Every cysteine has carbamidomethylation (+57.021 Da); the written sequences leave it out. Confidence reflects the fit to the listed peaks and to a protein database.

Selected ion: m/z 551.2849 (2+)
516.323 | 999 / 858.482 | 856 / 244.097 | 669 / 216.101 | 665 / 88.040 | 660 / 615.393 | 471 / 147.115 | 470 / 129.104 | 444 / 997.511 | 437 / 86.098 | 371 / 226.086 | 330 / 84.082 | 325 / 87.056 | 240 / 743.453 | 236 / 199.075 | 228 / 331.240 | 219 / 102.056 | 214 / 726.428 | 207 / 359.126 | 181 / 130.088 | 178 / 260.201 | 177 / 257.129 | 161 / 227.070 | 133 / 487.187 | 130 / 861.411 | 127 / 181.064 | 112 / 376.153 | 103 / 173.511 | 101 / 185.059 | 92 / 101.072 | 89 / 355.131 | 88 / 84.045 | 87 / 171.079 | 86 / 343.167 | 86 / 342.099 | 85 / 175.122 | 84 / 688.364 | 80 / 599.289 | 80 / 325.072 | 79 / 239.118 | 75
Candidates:
  NEDQVGQAIK | 99%
Modified residues: none
Molecular formula: C45H76N14O18
Calculated monoisotopic mass: 1100.5462 Da
Precursor error: +8.2 ppm
Bonds covered: 7 of 9
From protein: Glycerol 2-dehydrogenase (NADP(+)) (GCY1, P14065)
Residues: 58-67
Organism: Saccharomyces cerevisiae
Measured neutral mass: 1100.555 Da
Order not fixed by the main ion series: N1-E2, G6-Q7
Marked peaks:
m/z 147.12: y1+
m/z 260.20: y2+
m/z 331.24: y3+
m/z 516.32: y5+
m/z 615.39: y6+
m/z 743.45: y7+
m/z 858.48: y8+
m/z 244.10: b2+
m/z 359.13: b3+
m/z 487.19: b4+
m/z 129.10: y1-H2O+
m/z 130.09: y1-NH3+
m/z 726.43: y7-NH3+
m/z 226.09: b2-H2O+
m/z 227.07: b2-NH3+
m/z 342.10: b3-NH3+
m/z 87.06: a1+
m/z 216.10: a2+
m/z 257.13: internal GQA
m/z 343.17: internal DQV
m/z 84.05: Imm-E-H2O
m/z 84.08: Imm-K-NH3
m/z 86.10: Imm-L/I
m/z 88.04: Imm-D
m/z 101.07: Imm-Q
m/z 102.06: Imm-E

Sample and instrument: The analysed material came from Saccharomyces cerevisiae. Recorded for this sample: method: nano C18 LC, Orbitrap Fusion DDA, label-free. Protease used: trypsin. Fragmented by HCD.